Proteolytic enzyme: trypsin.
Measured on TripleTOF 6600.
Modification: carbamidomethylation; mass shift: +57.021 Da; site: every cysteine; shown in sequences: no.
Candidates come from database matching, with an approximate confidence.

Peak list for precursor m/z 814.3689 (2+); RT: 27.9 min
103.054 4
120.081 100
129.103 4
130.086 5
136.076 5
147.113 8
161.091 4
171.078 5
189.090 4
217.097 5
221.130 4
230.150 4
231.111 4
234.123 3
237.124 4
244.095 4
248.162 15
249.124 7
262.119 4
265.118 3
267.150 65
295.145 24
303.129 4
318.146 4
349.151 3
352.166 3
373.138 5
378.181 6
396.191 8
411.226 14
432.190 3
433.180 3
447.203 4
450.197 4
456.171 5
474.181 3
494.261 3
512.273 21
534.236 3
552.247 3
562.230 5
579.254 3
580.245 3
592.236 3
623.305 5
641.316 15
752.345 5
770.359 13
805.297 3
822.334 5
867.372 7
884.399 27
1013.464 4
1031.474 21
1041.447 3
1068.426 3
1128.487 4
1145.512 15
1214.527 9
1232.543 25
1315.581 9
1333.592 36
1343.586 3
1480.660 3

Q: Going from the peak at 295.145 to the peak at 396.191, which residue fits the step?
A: The spacing comes out at 101.046. That corresponds to threonine (T), residue mass 101.048.

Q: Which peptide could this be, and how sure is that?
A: FFTSNFNEETYTK
Confidence: confident, 99%
Lower-ranked matches: none in contention

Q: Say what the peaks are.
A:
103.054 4 n/a
120.081 100 F immonium
129.103 4 y1-H2O
130.086 5 y1-NH3
136.076 5 Y immonium
147.113 8 y1
161.091 4 n/a
171.078 5 n/a
189.090 4 n/a
217.097 5 n/a
221.130 4 internal FT-CO
230.150 4 y2-H2O
231.111 4 n/a
234.123 3 internal NF-CO
237.124 4 internal TY-CO
244.095 4 internal NE
248.162 15 y2
249.124 7 internal FT
262.119 4 internal NF
265.118 3 internal TY
267.150 65 a2
295.145 24 b2
303.129 4 internal TSN
318.146 4 n/a
349.151 3 internal SNF
352.166 3 n/a
373.138 5 internal NEE
378.181 6 b3-H2O
396.191 8 b3
411.226 14 y3
432.190 3 n/a
433.180 3 n/a
447.203 4 n/a
450.197 4 internal FTSN
456.171 5 n/a
474.181 3 internal NEET
494.261 3 y4-H2O
512.273 21 y4
534.236 3 n/a
552.247 3 n/a
562.230 5 n/a
579.254 3 b5-H2O
580.245 3 b5-NH3
592.236 3 n/a
623.305 5 y5-H2O
641.316 15 y5
752.345 5 y6-H2O
770.359 13 y6
805.297 3 n/a
822.334 5 n/a
867.372 7 y7-NH3
884.399 27 y7
1013.464 4 y8-H2O
1031.474 21 y8
1041.447 3 n/a
1068.426 3 n/a
1128.487 4 y9-NH3
1145.512 15 y9
1214.527 9 y10-H2O
1232.543 25 y10
1315.581 9 y11-H2O
1333.592 36 y11
1343.586 3 n/a
1480.660 3 y12

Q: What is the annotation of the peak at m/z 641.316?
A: Ion: y5. m/z: 641.316. Corresponds to the last 5 residues (ETYTK), charge 1+.

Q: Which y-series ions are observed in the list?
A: y1, y2, y3, y4, y5, y6, y7, y8, y9, y10, y11 and y12.